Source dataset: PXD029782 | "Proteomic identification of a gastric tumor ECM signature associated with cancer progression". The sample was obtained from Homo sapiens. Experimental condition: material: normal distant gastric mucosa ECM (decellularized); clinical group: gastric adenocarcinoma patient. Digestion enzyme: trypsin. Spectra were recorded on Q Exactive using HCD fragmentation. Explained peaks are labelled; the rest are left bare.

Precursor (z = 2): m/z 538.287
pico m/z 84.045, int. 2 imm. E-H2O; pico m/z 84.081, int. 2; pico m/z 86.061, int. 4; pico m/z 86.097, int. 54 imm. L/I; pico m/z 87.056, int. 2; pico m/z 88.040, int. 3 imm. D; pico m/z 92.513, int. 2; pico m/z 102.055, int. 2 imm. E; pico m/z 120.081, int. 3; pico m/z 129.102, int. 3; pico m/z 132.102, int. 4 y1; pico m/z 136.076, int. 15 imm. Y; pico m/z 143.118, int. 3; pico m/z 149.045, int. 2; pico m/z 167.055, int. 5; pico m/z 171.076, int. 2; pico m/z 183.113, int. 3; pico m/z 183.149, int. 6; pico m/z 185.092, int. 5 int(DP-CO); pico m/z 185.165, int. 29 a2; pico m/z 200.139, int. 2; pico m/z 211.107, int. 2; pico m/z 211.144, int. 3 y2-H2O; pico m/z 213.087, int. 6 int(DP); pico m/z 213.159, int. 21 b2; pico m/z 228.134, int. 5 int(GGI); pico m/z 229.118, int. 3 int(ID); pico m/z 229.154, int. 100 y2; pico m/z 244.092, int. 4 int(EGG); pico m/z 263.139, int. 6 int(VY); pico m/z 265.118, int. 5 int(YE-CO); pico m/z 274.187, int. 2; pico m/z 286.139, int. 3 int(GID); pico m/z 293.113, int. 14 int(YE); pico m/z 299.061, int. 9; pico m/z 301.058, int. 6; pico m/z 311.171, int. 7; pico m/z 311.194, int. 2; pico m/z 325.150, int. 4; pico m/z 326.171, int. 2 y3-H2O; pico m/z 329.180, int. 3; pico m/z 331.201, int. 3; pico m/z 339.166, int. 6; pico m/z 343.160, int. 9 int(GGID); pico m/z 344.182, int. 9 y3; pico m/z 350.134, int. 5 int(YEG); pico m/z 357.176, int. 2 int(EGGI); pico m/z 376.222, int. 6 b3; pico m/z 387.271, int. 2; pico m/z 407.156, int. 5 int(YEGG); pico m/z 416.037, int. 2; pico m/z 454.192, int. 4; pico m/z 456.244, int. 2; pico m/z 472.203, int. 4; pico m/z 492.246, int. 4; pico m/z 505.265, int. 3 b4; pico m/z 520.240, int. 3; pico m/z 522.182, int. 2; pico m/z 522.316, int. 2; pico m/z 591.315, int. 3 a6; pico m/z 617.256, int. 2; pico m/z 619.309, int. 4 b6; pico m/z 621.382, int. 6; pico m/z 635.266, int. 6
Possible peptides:
1) IVYEGGIDPI, probability 99%
Mods: none | Molecular formula: C50H78N10O16 | Intensity explained: 73% | Backbone bonds with an ion: 7 of 9 | Protein: Eosinophil peroxidase (EPX, P11678) | Protein positions: 509-518 | Precursor neutral mass: 1074.559 Da | Residues the ladder does not order: I1-V2